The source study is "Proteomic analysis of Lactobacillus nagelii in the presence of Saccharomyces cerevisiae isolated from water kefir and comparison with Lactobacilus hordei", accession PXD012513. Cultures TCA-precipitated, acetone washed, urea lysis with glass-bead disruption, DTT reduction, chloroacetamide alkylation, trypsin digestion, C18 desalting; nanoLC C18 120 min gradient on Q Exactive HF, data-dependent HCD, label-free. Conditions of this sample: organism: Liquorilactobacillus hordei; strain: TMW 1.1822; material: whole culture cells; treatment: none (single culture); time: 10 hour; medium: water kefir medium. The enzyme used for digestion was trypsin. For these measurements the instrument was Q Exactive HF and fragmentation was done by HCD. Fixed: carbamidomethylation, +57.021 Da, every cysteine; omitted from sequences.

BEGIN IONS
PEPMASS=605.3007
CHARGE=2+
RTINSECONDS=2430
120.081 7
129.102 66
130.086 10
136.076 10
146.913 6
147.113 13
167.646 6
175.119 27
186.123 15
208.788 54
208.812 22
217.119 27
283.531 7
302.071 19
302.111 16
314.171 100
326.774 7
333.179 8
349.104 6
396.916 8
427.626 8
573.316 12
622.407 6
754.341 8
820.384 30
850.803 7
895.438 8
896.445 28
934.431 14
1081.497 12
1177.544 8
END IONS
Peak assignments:
m/z 129.102: y1-H2O
m/z 820.384: y7
m/z 147.113: y1
m/z 1081.497: y9
m/z 130.086: y1-NH3
m/z 333.179: y3
m/z 120.081: imm F
Proposed sequence: KFNPNFEGEK
Confidence: secure
Could also be: n/a
Modified residues: none | Chemical formula: C55H80N14O17 | Precursor error: +3.5 ppm | Explained intensity: 26% | Cleavages seen: 4 of 9 | Protein: Magnesium-transporting ATPase (BSQ49_00790, A0A3S6QRV6) | Protein positions: 490-499 | Precursor neutral mass: 1208.587 Da | Order not fixed by the main ion series: F2-N3, P4-E7, G8-E9